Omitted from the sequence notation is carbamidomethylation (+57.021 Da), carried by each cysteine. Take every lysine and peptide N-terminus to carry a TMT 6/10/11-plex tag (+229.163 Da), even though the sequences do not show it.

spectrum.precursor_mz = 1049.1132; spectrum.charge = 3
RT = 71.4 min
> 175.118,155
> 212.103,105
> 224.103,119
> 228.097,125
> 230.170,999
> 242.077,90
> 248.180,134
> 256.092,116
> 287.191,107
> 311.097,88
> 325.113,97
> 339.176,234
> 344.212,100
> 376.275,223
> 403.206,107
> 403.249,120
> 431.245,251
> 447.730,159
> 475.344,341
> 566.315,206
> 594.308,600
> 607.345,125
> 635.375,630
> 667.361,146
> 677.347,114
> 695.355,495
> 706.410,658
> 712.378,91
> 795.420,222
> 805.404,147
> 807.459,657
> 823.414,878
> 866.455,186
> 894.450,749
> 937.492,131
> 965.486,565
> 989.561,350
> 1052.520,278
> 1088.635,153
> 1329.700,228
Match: GGSYTQAASSDS(+79.97)AQGS(+79.97)DVS(+79.97)LTACKV
Est. probability: 35%
Not ruled out: GGSYTQAASS(+79.97)DS(+79.97)AQGSDVS(+79.97)LTACKV (30%); GGSYTQAASS(+79.97)DSAQGS(+79.97)DVS(+79.97)LTACKV (25%)
The site of the modification is ambiguous.
Protein: HLA class I histocompatibility antigen, A alpha chain (HLA-A, P04439); Taxon: Homo sapiens; Precursor neutral mass: 3144.318 Da
Fragment ions for the first candidate: cleaved tag 230.17, b1 287.19, b2 344.21, a3 403.25, b3 431.25, y2 475.34, a4 566.32, b4 594.31, y3 635.38, a5 667.36, b5-H2O 677.35, b5 695.36, y4 706.41, a6 795.42, b6-H2O 805.40, y5 807.46, b6 823.41, a7 866.46, b7 894.45, a8 937.49, b8 965.49, y7-H3PO4 989.56, b9 1052.52, y8-H3PO4 1088.64

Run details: This one is from Homo sapiens. Sample details: strain: HuCCT1; material: biliary tract cancer cells; extract: IMAC phosphopeptide enrichment. Protein digestion was performed with trypsin. The experiment used Q Exactive as its mass spectrometer.